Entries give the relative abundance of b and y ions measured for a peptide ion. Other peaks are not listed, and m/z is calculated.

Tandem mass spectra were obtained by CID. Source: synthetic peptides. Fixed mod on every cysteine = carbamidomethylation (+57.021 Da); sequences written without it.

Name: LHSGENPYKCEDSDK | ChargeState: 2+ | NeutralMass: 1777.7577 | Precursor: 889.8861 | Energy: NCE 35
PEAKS
251.150, 9 b2
338.182, 3 b3
349.172, 26 y3
464.199, 12 y4
524.246, 9 b5
593.241, 12 y5
593.769, 6 b10(2+)
628.267, 4 y10(2+)
638.289, 30 b6
658.290, 2 b11(2+)
715.804, 4 b12(2+)
721.299, 1 y12(2+)
735.342, 8 b7
753.272, 23 y6
759.320, 4 b13(2+)
764.815, 100 y13(2+)
816.833, 75 b14(2+)
833.344, 38 y14(2+)
881.367, 70 y7
898.405, 17 b8
1026.500, 29 b9
1044.430, 9 y8
1141.483, 47 y9
1255.526, 26 y10
1315.574, 15 b11
1430.600, 25 b12
1441.590, 20 y12
1517.633, 2 b13
1528.622, 45 y13
1632.659, 11 b14

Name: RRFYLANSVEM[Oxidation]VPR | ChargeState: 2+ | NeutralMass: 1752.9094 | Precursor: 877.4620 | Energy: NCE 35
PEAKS
647.318, 12 y5
799.411, 100 y13(2+)
833.419, 19 y7
921.505, 6 b7
1236.648, 12 b10

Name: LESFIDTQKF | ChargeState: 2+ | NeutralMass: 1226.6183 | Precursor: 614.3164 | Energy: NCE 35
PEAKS
243.134, 35 b2
294.181, 12 y2
330.166, 11 b3
422.240, 4 y3
449.737, 5 y7(2+)
477.234, 9 b4
493.253, 5 y8(2+)
523.287, 30 y4
531.777, 11 b9(2+)
557.774, 3 y9(2+)
590.318, 23 b5
638.314, 44 y5
705.345, 20 b6
751.398, 31 y6
806.393, 4 b7
898.467, 17 y7
934.452, 20 b8
985.499, 100 y8
1062.547, 16 b9
1114.542, 3 y9

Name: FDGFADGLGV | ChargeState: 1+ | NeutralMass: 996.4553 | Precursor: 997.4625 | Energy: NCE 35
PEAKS
320.124, 3 b3
460.240, 6 y5
467.193, 2 b4
531.277, 8 y6
538.230, 4 b5
653.257, 21 b6
678.346, 2 y7
710.278, 7 b7
735.367, 10 y8
823.362, 100 b8
880.384, 34 b9

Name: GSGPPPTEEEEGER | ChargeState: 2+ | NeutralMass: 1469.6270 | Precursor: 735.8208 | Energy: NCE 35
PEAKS
299.135, 3 b4
361.183, 5 y3
396.188, 3 b5
490.226, 4 y4
538.231, 2 y9(2+)
586.757, 17 y10(2+)
619.268, 5 y5
635.283, 100 y11(2+)
663.794, 75 y12(2+)
707.310, 3 y13(2+)
723.331, 2 b8
748.311, 10 y6
852.373, 1 b9
877.353, 6 y7
978.401, 2 y8
981.416, 2 b10
1075.454, 20 y9
1110.459, 2 b11
1172.507, 34 y10
1269.559, 1 y11
1296.523, 2 b13

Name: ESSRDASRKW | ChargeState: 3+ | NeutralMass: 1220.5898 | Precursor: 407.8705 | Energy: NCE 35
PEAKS
324.185, 100 y5(2+)
503.265, 11 y8(2+)
509.257, 21 b9(2+)
575.242, 16 b5
576.325, 5 y4

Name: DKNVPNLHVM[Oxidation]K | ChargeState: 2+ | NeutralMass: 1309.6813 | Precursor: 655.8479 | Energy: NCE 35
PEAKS
244.129, 4 b2
457.241, 26 b4
530.276, 9 y4
534.287, 9 y9(2+)
582.795, 9 b10(2+)
598.334, 35 y10(2+)
643.360, 9 y5
781.420, 4 b7
854.455, 100 y7
918.479, 9 b8
953.524, 13 y8
1017.548, 9 b9
1067.567, 13 y9
1164.583, 9 b10

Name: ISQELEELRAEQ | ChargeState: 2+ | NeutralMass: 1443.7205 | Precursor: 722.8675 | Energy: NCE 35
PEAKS
276.119, 3 y2
329.182, 3 b3
347.156, 5 y3
373.196, 65 y6(2+)
437.717, 2 y7(2+)
458.225, 5 b4
503.257, 33 y4
549.793, 3 b9(2+)
558.780, 1 y9(2+)
571.309, 9 b5
585.312, 28 b10(2+)
616.341, 14 y5
622.810, 7 y10(2+)
649.833, 100 b11(2+)
666.326, 6 y11(2+)
700.351, 14 b6
745.384, 14 y6
829.394, 10 b7
874.427, 21 y7
942.478, 21 b8
987.511, 10 y8
1098.579, 25 b9
1116.553, 5 y9
1169.616, 16 b10
1298.659, 62 b11

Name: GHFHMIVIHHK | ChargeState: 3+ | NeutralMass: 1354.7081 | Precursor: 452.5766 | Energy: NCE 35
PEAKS
147.113, 7 y1
171.582, 2 b3(2+)
195.088, 26 b2
240.111, 4 b4(2+)
267.661, 2 y4(2+)
284.172, 12 y2
305.631, 29 b5(2+)
317.195, 10 y5(2+)
342.156, 18 b3
362.173, 84 b6(2+)
373.737, 14 y6(2+)
411.708, 62 b7(2+)
421.231, 27 y3
439.257, 26 y7(2+)
468.250, 14 b8(2+)
479.215, 33 b4
507.787, 19 y8(2+)
534.315, 39 y4
536.779, 33 b9(2+)
581.321, 100 y9(2+)
605.309, 37 b10(2+)
610.255, 36 b5
633.383, 72 y5
723.340, 15 b6
746.467, 14 y6
822.408, 12 b7
877.508, 5 y7
935.492, 7 b8
1072.551, 5 b9

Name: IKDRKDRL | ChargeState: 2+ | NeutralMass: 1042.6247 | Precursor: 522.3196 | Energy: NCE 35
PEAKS
242.186, 1 b2
288.203, 25 y2
344.217, 17 y5(2+)
357.213, 2 b3
401.730, 3 y6(2+)
403.230, 3 y3
456.772, 38 b7(2+)
465.778, 100 y7(2+)
513.314, 38 b4
531.325, 3 y4
641.409, 3 b5
756.436, 28 b6